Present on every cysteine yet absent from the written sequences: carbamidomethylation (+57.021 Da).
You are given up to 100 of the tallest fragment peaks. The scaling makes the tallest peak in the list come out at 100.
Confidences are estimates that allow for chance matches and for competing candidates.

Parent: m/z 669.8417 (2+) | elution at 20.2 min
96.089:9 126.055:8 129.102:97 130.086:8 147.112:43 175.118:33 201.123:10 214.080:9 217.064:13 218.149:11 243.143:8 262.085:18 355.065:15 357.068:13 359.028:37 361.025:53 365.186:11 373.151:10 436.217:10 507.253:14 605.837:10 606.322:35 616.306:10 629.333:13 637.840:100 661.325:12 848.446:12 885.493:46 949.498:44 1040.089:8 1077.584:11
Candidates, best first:
1) M[Oxidation]NKTELVAAM[Oxidation]AK (almost certain, 99%)
Modified residues: oxidation on M1 and oxidation on M10; Formula: C55H99N15O19S2; Matched intensity: 67%; Backbone bonds with an ion: 9 of 11; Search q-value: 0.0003
Fragment matches: 129.10 [y1-H2O], 130.09 [y1-NH3], 147.11 [y1], 201.12 [y2-NH3], 218.15 [y2], 262.09 [b2], 365.19 [y3], 373.15 [b3-NH3], 436.22 [y4], 507.25 [y5], 606.32 [y6], 637.84 [precursor-CH4SO^2], 661.33 [precursor-NH3^2], 848.45 [y8], 885.49 [y9-CH4SO], 949.50 [y9], 1077.58 [y10]

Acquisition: Enzyme: trypsin.